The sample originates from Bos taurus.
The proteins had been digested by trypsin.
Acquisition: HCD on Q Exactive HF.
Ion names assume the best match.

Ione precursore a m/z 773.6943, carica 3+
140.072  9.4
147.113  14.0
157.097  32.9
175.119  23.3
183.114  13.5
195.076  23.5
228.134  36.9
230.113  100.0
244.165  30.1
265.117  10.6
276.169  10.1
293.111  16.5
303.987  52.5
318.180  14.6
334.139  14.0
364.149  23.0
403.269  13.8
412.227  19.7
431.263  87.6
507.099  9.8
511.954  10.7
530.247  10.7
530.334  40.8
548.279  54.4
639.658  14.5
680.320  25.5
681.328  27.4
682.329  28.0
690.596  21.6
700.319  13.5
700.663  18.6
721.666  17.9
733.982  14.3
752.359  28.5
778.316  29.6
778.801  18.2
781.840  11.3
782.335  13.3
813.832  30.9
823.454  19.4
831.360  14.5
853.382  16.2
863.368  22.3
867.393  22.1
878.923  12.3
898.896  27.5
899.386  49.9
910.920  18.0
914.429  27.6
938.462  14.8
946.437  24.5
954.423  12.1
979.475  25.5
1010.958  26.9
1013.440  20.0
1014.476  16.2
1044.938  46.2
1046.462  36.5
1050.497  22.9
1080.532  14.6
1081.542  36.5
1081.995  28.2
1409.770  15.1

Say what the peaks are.
- b2, 157.097
- y1, 175.119
- b3, 228.134
- int(ADF), 334.139
- int(EYA), 364.149
- y6++, 412.227
- y4, 548.279
- y18+++, 721.666
- p-CH4SO+++, 752.359
- b15-NH3++, 813.832
- y6, 823.454
- y13++, 867.393
- y14-CH4SO++, 878.923
- y14++, 910.920
- y7, 938.462
- y15++, 946.437
- y16++, 1010.958
- y18++, 1081.995

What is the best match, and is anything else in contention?
GVAAEASM[+15.9949]REEYADFKPFER
How sure: firm, 99%